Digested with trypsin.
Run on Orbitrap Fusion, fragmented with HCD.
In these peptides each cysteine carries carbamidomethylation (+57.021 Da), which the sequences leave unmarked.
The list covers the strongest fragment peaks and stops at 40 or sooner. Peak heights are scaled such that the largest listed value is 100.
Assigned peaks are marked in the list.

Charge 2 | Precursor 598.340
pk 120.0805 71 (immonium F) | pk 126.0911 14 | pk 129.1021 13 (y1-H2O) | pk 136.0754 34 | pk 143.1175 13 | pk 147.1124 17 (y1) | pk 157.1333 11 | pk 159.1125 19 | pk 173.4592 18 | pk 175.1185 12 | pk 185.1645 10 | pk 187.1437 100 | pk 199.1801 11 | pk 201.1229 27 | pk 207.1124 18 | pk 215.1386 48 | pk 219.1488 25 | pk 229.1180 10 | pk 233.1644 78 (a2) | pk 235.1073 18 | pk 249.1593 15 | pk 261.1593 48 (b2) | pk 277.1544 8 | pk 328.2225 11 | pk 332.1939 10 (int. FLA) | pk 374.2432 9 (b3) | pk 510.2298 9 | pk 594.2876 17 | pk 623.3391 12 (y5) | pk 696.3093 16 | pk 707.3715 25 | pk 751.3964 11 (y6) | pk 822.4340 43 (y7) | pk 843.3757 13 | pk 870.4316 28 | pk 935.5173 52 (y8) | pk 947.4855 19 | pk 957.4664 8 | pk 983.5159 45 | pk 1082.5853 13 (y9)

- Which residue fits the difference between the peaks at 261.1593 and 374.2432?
  The gap amounts to 113.0839; the matching residue is leucine or isoleucine (L/I) at residue mass 113.0841.

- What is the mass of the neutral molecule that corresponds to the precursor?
  1194.665 Da = 2 × (m/z − 1.00728).

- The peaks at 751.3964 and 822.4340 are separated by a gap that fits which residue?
  The observed gap, 71.0376, agrees with the residue mass of alanine (A), 71.0371.

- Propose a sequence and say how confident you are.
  {"IFLAQFDTIK": "99%"}

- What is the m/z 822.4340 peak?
  m/z 822.4340: y7, the last 7 residues (AQFDTIK), charge 1+.